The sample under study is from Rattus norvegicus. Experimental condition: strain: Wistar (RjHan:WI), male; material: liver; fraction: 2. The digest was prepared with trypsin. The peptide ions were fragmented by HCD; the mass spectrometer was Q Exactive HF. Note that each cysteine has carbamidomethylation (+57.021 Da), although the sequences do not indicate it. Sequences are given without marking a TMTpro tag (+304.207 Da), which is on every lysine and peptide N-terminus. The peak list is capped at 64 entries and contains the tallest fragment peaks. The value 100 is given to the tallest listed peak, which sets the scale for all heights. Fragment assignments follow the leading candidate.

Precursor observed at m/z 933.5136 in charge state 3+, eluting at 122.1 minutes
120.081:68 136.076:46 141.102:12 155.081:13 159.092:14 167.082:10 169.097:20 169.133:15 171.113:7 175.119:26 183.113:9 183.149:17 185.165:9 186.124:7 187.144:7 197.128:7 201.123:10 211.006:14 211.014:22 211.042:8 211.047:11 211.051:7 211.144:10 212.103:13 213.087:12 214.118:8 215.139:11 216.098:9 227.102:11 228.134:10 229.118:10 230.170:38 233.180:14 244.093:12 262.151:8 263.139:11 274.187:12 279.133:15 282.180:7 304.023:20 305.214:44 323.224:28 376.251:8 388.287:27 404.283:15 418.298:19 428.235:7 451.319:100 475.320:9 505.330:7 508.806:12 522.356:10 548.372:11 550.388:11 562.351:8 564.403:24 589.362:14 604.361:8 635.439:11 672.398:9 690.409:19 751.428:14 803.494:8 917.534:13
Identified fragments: y1 at 451.319 | intact tag at 305.214 | y2 at 564.403 | b5 at 690.409 | b4 at 589.362 | b7 at 917.534 | y3 at 635.439 | AGV internal at 228.134 | b5-H2O at 672.398 | b6 at 803.494
Best match: GAGVTLNVLEM(ox)TADDLENALK (0.90)
PTMs: oxidation on M11 | Chemical formula: C108[13C]14H206N26[15N]4O41S | Monoisotopic mass: 2797.5029 Da | Error: +5.8 ppm | Backbone bonds with an ion: 7 of 20 | Neutral mass: 2797.519 Da